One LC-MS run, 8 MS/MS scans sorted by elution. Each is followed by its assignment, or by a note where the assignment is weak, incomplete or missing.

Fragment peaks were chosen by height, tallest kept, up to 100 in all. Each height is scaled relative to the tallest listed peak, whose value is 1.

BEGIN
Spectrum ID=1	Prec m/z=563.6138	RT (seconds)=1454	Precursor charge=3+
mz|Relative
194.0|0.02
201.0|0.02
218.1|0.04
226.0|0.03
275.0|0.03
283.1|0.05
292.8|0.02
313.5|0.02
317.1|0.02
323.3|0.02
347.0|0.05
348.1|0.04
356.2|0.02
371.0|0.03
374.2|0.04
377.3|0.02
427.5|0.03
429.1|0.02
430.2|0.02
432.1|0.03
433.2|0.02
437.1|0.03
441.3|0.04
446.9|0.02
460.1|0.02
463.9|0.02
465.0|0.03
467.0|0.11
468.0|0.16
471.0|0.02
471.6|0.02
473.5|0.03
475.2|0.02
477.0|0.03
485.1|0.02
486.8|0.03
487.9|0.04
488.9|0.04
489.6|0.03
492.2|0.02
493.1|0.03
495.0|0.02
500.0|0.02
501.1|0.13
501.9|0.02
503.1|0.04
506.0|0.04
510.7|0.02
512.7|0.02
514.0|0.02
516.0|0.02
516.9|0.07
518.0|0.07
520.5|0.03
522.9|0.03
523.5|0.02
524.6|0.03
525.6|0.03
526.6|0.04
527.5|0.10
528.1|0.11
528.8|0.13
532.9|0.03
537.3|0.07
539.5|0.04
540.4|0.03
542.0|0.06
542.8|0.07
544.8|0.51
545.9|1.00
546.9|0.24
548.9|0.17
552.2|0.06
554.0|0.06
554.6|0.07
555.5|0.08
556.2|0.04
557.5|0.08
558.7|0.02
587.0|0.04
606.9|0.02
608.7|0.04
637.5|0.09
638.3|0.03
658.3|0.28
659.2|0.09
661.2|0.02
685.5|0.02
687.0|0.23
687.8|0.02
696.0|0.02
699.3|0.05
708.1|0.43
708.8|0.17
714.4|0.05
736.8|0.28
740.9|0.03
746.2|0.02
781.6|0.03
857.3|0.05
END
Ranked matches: unassigned

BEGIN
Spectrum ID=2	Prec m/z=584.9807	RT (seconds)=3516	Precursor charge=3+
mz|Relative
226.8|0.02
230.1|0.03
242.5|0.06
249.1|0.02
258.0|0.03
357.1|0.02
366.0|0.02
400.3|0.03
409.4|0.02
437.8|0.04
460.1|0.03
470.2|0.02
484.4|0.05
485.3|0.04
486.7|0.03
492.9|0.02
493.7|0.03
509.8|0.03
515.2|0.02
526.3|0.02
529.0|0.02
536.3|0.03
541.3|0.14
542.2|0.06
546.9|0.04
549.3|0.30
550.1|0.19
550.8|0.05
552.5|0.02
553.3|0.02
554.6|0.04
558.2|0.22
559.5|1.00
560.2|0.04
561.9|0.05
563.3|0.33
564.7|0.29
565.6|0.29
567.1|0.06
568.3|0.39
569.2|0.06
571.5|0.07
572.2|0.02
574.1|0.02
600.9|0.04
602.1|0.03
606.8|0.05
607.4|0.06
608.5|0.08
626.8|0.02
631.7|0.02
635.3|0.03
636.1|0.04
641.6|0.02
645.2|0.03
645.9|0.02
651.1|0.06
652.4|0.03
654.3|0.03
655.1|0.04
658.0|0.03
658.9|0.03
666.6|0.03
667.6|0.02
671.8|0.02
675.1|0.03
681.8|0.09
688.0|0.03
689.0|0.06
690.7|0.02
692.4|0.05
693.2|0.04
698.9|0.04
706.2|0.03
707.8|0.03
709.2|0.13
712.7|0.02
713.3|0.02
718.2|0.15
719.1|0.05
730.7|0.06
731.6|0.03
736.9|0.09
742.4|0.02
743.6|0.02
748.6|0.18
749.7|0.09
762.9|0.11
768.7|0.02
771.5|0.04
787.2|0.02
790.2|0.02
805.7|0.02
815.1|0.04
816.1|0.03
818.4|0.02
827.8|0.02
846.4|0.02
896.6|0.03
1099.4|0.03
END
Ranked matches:
* [+57.0215]-AEYEEHLGILGPVIR (40%)
* anything else (60%)
Peak assignments: 484.4 = y4, 541.3 = y5 +G, 748.6 = y13++, 258.0 = b2 +[+57.0215]-AE, 1099.4 = b9, 230.1 = a2, 542.2 = y5 isotope

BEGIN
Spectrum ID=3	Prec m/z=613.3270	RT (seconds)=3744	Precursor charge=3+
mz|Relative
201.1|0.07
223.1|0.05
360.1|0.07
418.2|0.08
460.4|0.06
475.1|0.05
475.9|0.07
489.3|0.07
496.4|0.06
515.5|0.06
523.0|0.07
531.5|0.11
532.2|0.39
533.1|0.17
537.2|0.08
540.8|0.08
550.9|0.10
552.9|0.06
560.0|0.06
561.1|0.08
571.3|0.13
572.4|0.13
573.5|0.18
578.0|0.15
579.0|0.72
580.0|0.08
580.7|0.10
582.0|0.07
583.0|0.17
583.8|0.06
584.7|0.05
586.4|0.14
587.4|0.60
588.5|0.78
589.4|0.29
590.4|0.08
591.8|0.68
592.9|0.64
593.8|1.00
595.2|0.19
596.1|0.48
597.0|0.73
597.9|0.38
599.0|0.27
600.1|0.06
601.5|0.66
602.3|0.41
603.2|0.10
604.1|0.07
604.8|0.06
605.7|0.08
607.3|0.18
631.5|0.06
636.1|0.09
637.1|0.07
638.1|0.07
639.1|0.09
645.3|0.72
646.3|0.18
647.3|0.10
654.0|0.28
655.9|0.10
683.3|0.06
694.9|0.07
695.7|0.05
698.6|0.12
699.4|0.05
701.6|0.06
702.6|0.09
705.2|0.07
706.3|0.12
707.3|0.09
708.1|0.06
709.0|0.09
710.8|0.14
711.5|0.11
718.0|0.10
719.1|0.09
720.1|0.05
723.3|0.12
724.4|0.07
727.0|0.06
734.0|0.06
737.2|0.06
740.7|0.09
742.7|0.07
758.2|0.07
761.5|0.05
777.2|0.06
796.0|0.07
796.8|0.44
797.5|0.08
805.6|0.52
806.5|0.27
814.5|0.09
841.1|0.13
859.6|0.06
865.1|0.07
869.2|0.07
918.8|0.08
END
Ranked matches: no reliable match

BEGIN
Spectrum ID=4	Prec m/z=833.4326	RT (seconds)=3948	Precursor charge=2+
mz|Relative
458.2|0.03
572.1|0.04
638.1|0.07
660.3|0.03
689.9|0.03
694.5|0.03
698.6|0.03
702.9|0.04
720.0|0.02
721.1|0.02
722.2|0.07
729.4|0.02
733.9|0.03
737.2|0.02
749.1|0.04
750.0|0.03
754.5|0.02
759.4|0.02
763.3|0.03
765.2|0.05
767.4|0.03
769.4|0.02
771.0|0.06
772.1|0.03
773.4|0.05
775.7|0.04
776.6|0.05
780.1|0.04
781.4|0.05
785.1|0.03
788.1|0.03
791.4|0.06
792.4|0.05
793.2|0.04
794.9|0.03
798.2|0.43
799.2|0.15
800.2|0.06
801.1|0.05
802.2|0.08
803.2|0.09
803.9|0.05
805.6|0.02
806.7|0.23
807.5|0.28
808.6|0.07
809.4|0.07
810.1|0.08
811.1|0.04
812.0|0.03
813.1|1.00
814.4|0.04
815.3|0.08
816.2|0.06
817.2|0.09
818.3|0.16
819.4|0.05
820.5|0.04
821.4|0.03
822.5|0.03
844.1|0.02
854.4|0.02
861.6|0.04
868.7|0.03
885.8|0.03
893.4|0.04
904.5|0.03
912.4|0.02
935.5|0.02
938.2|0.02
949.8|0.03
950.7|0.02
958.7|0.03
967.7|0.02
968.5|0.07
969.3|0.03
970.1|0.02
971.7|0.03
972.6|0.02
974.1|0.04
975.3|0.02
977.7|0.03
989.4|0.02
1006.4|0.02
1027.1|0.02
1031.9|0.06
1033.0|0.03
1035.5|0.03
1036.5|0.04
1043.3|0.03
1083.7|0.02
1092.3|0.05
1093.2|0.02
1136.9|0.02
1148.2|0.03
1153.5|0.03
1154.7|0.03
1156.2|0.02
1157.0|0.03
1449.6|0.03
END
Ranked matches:
* [+57.0215]-AAALEFLNRFEEAK (35%)
* anything else (65%)
Peak assignments: 893.4 = y7, 660.3 = b6, 773.4 = b7 +L

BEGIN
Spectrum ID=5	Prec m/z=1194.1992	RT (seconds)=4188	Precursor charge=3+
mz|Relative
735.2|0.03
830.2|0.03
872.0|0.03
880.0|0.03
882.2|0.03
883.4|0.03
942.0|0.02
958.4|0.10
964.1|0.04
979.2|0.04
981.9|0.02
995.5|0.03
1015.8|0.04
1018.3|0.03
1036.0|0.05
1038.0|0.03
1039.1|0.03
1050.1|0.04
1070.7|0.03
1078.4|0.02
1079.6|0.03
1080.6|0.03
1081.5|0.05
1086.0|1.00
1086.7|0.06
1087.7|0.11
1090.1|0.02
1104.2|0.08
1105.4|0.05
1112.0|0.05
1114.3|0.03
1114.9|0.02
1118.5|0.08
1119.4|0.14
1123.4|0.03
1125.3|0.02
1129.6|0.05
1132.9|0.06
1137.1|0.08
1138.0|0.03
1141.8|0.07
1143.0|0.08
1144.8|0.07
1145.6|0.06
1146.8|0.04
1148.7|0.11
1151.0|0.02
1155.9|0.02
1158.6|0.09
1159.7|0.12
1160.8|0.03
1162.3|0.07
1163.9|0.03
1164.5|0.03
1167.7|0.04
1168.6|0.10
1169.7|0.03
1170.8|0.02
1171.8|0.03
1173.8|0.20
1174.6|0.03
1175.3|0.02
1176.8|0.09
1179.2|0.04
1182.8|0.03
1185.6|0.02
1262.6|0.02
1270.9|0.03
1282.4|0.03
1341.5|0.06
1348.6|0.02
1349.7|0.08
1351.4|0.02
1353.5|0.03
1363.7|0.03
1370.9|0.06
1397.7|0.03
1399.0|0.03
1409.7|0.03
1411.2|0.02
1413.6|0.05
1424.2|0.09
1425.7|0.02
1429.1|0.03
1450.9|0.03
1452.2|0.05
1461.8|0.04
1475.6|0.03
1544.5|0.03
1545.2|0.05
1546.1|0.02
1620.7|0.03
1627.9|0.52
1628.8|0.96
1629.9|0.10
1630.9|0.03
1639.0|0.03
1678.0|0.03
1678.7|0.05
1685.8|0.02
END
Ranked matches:
* [+57.0215]-GLVPAGESSYDTGGENYKDADEC[+57.0215]LLFGEEIC[+57.0215]K (35%)
* anything else (65%)
Peak assignments: 735.2 = y6, 1397.7 = y11, 1173.8 = y20++, 1627.9 = y29++, 1086.0 = y29+++, 1348.6 = b14, 1628.8 = b30-H2O++

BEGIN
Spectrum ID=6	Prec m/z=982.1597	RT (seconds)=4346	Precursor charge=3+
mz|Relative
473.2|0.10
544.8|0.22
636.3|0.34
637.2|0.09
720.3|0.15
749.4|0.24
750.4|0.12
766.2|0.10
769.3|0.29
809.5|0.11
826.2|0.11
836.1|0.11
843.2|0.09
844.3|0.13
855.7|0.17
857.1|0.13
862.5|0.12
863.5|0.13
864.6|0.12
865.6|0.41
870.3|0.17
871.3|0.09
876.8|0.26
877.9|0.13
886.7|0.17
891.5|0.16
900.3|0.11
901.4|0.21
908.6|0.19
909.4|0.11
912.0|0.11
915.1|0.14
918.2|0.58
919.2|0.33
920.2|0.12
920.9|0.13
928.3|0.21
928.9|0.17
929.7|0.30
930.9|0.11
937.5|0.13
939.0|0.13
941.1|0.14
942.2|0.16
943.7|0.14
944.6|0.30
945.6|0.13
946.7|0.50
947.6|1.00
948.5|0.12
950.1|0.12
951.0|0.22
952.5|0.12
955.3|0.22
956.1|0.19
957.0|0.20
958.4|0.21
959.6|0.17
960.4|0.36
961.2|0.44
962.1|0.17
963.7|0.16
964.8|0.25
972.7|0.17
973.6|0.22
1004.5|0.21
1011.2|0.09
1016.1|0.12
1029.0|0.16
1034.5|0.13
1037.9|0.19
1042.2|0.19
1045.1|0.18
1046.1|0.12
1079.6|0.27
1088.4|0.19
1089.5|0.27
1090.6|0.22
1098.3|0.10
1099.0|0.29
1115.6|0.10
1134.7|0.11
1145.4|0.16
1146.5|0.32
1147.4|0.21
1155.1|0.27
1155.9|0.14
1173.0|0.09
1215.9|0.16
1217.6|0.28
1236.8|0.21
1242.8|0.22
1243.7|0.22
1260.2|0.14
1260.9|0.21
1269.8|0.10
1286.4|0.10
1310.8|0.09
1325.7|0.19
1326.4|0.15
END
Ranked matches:
* FFYSDQNVDSRD[+57.0215]PVQLNLLYVQAR (20%)
* FFYSDQNVD[+57.0215]SRDPVQLNLLYVQAR (20%)
* [+57.0215]-FFYSDQNVDSRDPVQLNLLYVQAR (15%)
* FFYSD[+57.0215]QNVDSRDPVQLNLLYVQAR (10%)
* anything else (35%)
Too few site-determining ions to place the modification firmly.
Peak assignments (best match): 473.2 = y4, 636.3 = y5 +Y, 749.4 = y6 +L, 1089.5 = y9 +LNL, 1217.6 = y10 +Q, 915.1 = y15++, 1325.7 = y22++, 766.2 = b12++, 928.3 = b15++ +PVQ, 1155.1 = b19++, 862.5 = y7 or y14-H2O++, 1098.3 = b9-H2O or b18++, 637.2 = y5 isotope, 750.4 = y6 isotope, 1090.6 = y9 isotope

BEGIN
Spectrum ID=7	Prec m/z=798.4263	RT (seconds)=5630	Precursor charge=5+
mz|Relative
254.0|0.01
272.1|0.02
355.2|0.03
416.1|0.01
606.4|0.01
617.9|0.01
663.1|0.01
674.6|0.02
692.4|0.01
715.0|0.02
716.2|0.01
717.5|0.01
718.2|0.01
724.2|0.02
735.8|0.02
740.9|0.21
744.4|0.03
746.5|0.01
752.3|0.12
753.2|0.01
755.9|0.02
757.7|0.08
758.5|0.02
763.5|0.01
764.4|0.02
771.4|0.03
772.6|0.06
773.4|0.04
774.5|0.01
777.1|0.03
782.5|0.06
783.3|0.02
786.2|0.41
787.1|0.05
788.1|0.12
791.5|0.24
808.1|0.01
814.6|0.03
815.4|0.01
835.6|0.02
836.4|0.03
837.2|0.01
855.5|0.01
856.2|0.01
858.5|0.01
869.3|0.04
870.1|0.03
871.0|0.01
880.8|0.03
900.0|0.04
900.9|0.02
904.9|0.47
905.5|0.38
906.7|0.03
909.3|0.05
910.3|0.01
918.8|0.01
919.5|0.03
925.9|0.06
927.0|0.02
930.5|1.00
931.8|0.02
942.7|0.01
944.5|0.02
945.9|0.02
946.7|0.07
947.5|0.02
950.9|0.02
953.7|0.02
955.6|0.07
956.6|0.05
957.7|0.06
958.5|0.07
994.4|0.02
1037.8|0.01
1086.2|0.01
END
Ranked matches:
* [+57.0215]-LTTPTYGDLNHLVSLTMSGITTSLRFPGQLNADLRK (35%)
* anything else (65%)
Peak assignments: 791.5 = b7, 355.2 = b3-H2O

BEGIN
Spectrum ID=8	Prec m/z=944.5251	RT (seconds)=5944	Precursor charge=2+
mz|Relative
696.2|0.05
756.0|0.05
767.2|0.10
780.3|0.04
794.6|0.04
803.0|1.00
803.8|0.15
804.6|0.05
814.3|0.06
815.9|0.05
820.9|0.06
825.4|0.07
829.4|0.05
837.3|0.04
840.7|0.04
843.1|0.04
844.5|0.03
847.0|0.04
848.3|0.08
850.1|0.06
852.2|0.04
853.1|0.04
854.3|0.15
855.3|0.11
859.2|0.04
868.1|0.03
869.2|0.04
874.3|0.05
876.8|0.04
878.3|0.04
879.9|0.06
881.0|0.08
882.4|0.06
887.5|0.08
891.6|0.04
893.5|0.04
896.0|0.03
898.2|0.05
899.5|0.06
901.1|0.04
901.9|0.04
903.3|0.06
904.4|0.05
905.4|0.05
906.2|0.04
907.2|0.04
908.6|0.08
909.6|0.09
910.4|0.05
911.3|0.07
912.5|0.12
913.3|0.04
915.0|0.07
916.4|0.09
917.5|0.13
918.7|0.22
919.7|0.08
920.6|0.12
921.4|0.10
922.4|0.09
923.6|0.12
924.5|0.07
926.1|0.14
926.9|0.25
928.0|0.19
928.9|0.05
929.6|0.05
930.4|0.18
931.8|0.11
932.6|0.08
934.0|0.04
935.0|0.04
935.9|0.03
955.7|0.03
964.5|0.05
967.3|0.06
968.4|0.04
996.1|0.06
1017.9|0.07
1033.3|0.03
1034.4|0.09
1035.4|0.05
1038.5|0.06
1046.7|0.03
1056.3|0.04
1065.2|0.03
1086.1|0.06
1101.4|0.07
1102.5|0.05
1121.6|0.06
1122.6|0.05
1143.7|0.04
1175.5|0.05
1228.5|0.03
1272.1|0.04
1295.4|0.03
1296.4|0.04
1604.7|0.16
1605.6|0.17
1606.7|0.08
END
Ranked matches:
* [+57.0215]-LLPVLQEALSAYLDSAK (75%)
* anything else (25%)
Peak assignments: 696.2 = y6, 767.2 = y7 +A, 854.3 = y8 +S, 967.3 = y9 +L, 1604.7 = y15, 803.0 = y15++, 921.4 = b8, 1034.4 = b9 +L, 1121.6 = b10 +S, 1175.5 = b11-NH3, 968.4 = y9 isotope, 1035.4 = b9 isotope, 1122.6 = b10 isotope, 1605.6 = y15 isotope

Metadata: Cleaved with trypsin. Ion dissociation was performed by CID. Expect fragment mass errors of up to 0.5 m/z.